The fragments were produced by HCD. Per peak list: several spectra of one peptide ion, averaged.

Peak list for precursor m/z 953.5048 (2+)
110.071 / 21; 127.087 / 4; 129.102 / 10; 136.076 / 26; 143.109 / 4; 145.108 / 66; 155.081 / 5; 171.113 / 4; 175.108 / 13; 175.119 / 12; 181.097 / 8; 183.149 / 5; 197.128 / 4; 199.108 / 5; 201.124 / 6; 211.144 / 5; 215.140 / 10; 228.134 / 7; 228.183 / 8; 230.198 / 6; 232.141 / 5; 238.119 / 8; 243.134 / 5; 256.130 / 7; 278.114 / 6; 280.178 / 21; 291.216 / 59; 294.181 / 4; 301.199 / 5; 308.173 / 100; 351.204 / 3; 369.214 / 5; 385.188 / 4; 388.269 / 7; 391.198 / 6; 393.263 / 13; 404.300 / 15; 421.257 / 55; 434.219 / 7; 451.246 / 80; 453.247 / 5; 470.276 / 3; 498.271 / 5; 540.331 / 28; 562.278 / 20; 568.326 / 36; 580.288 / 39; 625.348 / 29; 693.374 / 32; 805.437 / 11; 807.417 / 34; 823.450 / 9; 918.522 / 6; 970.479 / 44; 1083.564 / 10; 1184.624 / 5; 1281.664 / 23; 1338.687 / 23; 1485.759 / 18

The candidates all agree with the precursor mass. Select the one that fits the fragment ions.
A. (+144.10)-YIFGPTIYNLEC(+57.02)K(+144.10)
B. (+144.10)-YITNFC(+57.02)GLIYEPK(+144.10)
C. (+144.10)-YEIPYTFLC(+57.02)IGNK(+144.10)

A, (+144.10)-YIFGPTIYNLEC(+57.02)K(+144.10).

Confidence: very high
Peak identities:
127.087	int GP-CO
136.076	imm. Y
145.108	cleaved tag
155.081	int GP
171.113	int PT-CO
181.097	int PT-H2O
197.128	int TI-H2O
199.108	int PT
215.140	int TI
228.134	int NL
238.119	int GPT-H2O
243.134	int LE
256.130	int GPT
278.114	int YN
280.178	a1
291.216	y1
308.173	b1
369.214	int GPTI
391.198	int IYN
393.263	a2
421.257	b2
434.219	y2-NH3
451.246	y2
540.331	a3
562.278	y3-H2O
568.326	b3
580.288	y3
625.348	b4
693.374	y4
805.437	b6-H2O
807.417	y5
823.450	b6
918.522	b7-H2O
970.479	y6
1083.564	y7
1281.664	y9
1338.687	y10
1485.759	y11